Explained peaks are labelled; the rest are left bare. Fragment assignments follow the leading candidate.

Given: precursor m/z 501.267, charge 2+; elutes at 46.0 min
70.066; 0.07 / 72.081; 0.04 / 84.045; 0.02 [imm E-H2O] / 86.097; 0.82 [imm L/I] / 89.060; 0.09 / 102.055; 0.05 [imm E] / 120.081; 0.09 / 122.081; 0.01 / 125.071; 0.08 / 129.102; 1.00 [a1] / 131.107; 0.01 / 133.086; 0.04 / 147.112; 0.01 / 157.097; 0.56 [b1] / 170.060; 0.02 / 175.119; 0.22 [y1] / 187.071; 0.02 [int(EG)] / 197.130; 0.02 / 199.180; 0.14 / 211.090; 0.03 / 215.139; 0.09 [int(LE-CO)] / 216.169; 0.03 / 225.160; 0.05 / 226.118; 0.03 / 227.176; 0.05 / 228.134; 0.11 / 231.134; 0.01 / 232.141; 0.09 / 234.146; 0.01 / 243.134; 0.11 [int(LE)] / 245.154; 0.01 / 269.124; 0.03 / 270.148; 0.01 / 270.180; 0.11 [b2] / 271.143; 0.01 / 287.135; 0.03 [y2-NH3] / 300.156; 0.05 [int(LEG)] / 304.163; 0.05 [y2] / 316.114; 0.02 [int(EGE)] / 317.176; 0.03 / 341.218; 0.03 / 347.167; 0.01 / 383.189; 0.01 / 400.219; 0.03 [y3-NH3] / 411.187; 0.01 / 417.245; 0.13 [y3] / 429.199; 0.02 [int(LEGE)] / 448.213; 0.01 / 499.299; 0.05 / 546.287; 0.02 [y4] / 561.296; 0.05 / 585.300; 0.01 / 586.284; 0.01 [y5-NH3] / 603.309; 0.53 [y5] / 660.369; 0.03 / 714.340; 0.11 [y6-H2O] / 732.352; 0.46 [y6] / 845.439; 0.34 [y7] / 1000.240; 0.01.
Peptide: (carb)-LLEGEIER (confidence 50%) / (carb)-LLEGEEIR (confidence 25%) / other (confidence 25%)
Measured neutral mass: 1000.519 Da

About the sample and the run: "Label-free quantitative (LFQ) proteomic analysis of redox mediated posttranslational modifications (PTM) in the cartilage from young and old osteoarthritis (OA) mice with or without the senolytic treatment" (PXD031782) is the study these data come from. Sampled organism(s): Mus musculus. Experimental condition: strain: C57BL/6; material: knee joint cartilage; health: osteoarthritis (anterior cruciate ligament transection). Enzyme: trypsin. Spectrometer: Q Exactive HF.